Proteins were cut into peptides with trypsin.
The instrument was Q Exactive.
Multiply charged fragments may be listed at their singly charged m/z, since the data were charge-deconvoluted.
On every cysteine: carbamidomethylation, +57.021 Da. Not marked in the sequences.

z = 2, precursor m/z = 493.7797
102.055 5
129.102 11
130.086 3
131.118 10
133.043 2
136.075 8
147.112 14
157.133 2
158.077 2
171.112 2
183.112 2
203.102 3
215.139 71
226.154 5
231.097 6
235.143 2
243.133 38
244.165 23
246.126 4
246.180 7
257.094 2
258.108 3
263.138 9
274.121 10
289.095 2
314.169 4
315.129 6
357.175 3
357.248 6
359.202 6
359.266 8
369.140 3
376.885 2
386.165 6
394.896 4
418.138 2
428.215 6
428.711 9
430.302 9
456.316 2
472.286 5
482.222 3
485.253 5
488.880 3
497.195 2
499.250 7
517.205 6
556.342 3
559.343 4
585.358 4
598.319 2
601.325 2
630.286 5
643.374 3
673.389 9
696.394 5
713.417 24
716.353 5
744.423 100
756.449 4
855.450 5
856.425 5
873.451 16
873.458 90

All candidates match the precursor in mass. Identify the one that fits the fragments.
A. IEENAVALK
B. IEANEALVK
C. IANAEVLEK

Result: B, IEANEALVK. Tally of matched b and y ions: 5 for A, 11 for B and 4 for C.

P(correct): 99%
Fragment matches:
102.055 E immonium
129.102 y1-H2O
130.086 y1-NH3
147.112 y1
215.139 a2
243.133 b2
246.180 y2
314.169 b3
315.129 int. EAN
359.266 y3
386.165 int. ANEA
428.215 b4
430.302 y4
559.343 y5
673.389 y6
744.423 y7
855.450 y8-H2O
873.458 y8